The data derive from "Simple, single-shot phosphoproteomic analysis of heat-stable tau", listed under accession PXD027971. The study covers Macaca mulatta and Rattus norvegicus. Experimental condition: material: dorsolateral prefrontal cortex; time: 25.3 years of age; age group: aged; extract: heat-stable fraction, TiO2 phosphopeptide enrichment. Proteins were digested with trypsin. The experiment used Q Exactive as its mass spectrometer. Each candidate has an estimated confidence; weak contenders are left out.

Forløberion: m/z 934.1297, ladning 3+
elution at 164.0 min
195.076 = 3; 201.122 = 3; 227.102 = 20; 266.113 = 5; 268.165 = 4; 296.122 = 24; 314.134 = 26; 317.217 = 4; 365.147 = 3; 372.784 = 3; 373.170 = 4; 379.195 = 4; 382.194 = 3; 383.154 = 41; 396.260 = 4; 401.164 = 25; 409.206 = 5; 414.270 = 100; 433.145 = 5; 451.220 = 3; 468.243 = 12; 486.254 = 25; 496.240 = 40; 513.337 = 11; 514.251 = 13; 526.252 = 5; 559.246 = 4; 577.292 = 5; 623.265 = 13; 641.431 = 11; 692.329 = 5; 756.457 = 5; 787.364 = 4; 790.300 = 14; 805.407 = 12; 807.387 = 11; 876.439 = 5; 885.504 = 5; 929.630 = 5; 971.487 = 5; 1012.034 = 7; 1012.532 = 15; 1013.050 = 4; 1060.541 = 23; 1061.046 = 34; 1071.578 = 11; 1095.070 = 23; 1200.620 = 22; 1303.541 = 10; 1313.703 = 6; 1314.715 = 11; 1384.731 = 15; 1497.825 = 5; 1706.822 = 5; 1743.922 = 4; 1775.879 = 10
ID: SPESLPS(+79.97)PALEDIAIEWEDKVPGLK - high
Error: +1.9 ppm; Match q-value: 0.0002; Precursor neutral mass: 2799.367 Da; Residues whose order the peaks leave open: S1-E3, P6-S7, P8-D12, G23-K25
Fragment ions: 317.217 -> y3, 414.270 -> y4, 513.337 -> y5, 641.431 -> y6, 756.457 -> y7, 885.504 -> y8, 1071.578 -> y9, 1200.620 -> y10, 1313.703 -> y11, 1384.731 -> y12, 1497.825 -> y13, 1012.034 -> y18²⁺, 314.134 -> b3, 401.164 -> b4, 514.251 -> b5, 1303.541 -> b12, 396.260 -> y4-H2O, 1095.070 -> y20-H3PO4²⁺, 296.122 -> b3-H2O, 383.154 -> b4-H2O, 496.240 -> b5-H2O, 373.170 -> a4, 486.254 -> a5, 201.122 -> internal-SL, 227.102 -> internal-PE, 268.165 -> internal-PGL, 433.145 -> internal-PS(+79.97)PA, 526.252 -> internal-PALED, 559.246 -> internal-WEDK, 1012.532 -> y18²⁺ M+1